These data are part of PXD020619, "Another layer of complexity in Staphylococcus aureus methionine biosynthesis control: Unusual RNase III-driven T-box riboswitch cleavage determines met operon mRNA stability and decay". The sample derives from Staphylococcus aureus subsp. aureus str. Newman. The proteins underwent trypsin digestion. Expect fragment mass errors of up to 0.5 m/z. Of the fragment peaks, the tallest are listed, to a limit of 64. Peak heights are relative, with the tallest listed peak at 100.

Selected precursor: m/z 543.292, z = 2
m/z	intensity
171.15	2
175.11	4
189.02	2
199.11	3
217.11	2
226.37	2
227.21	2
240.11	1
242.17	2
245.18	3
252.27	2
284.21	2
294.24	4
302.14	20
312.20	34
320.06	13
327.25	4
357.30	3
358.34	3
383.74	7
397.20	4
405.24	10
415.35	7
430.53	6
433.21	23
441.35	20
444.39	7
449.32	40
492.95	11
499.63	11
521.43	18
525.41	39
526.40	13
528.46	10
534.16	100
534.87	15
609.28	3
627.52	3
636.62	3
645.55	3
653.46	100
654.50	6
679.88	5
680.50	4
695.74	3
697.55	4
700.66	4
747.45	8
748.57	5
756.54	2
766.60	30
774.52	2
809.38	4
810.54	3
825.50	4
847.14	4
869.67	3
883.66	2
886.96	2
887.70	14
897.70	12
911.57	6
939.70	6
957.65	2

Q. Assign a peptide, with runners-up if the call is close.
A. STMIIVEHR (prob. 99%)

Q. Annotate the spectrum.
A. y1+ (175.11), y2+ (312.20), y3+ (441.35), y5+ (653.46), y6+ (766.60), y7+ (897.70), y7++ (449.32), b3+ (320.06), b4+ (433.21), b6+ (645.55), b7+ (774.52), b8+ (911.57), y2-H2O+ (294.24), b2-H2O+ (171.15), b3-H2O+ (302.14), b4-H2O+ (415.35), b5-H2O+ (528.46), b6-H2O+ (627.52), b7-H2O+ (756.54), a4+ (405.24), p-H2O++ (534.16), y5+ isotope (654.50)

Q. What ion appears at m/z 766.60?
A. m/z 766.60 = y6+; the last 6 residues (IIVEHR), charge 1+.

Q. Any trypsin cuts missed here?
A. No.

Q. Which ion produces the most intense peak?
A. The signal at m/z 653.46 corresponds to y5+, namely the last 5 residues (IVEHR), charge 1+.

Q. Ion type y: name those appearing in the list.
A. y1, y2, y3, y5, y6 and y7.